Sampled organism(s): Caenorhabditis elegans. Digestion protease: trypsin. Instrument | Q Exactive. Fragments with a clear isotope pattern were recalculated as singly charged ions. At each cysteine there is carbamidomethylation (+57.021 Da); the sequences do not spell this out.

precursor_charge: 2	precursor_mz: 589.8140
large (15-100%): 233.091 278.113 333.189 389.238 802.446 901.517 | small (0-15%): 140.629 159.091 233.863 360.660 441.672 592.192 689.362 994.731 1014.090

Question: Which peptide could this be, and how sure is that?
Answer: YNVLNWLEK (confidence 0.99)

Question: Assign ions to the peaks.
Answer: {"159.091": "Imm-W", "278.113": "b2", "389.238": "y3", "689.362": "y5", "802.446": "y6", "901.517": "y7"}

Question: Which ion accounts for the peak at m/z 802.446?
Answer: Ion: y6. m/z: 802.446. Corresponds to the last 6 residues (LNWLEK), charge 1+.